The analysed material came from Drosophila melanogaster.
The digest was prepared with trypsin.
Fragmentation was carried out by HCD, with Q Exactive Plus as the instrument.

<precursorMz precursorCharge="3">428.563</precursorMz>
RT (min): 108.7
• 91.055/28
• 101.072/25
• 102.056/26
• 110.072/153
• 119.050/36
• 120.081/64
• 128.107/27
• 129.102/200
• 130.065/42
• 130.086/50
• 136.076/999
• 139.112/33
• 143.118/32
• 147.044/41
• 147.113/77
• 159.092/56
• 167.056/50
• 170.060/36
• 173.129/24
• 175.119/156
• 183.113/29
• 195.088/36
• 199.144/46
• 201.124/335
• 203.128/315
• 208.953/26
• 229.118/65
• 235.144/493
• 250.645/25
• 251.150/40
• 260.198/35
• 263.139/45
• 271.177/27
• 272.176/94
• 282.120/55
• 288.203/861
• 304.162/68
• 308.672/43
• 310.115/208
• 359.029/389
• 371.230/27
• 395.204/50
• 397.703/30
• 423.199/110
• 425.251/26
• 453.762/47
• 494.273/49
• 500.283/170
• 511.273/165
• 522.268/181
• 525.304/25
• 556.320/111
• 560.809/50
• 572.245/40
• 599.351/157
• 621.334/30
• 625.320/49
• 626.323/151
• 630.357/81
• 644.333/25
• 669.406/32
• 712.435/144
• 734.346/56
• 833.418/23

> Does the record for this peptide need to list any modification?
Affirmative: deamidation on N3.

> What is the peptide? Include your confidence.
{"YVN(deam)GHIVPDIR": "99%"}

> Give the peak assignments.
  110.072 immonium H
  136.076 immonium Y
  175.119 y1
  195.088 internal GH
  201.124 internal DI-CO
  229.118 internal DI
  235.144 a2
  250.645 y4++
  251.150 internal HI
  263.139 b2
  271.177 y2-NH3
  288.203 y2
  310.115 internal N(deam)GH
  423.199 internal N(deam)GHI
  425.251 y7++
  453.762 y8++
  500.283 y4
  511.273 y9++
  560.809 y10++
  572.245 b5
  599.351 y5
  712.435 y6

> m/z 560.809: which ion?
The signal at m/z 560.809 is annotated y10++: the last 10 residues (VNGHIVPDIR), charge 2+.

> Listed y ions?
y1, y2, y4, y5, y6, y7, y8, y9 and y10.

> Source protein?
PDGF- and VEGF-receptor related, isoform J (Pvr, E1JHB7), residues 1380 to 1390 (shared; other genes: 1).